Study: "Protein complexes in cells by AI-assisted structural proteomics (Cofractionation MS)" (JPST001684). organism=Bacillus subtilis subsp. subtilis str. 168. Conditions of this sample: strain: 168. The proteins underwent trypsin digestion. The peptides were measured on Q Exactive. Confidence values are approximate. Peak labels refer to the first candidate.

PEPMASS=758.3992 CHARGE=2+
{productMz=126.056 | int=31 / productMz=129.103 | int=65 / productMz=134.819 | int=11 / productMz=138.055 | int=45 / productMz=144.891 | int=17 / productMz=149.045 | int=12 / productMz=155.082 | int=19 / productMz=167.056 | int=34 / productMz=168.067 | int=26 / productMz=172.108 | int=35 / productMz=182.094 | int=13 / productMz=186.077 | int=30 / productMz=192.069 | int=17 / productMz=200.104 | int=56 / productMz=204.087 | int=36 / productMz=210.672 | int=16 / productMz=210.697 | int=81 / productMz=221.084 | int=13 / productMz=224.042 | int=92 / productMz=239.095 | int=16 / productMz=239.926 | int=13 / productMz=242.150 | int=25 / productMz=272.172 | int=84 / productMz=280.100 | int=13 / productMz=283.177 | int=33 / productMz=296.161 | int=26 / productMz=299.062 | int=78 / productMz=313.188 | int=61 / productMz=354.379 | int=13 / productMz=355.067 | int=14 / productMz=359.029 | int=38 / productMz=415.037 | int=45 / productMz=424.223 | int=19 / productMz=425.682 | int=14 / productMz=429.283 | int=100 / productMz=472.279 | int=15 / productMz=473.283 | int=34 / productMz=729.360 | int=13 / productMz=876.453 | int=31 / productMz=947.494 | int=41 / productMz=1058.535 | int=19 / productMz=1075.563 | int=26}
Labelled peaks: {"y4+": 429.28, "y8+": 876.45, "y9+": 947.49, "y10+": 1075.56, "b2+": 200.10, "b3+": 313.19, "y1-H2O+": 129.10, "y10-NH3+": 1058.54, "b2-H2O+": 182.09, "b3-NH3+": 296.16, "b4-NH3+": 424.22, "a2+": 172.11, "PGK internal": 283.18}
Best candidate: QALQQAFDANPGKK
Match confidence: fairly high, 90%
Elemental formula: C66H106N20O21 | Theoretical neutral mass: 1514.7841 Da | Error: -0.2 ppm | Bonds covered: 6 of 13 | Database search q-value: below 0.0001 | Source protein: Uncharacterized protein YqkB (yqkB, P54565) | Observed mass: 1514.784 Da | Residues the ladder does not order: Q1-A2, F7-N10, P11-K14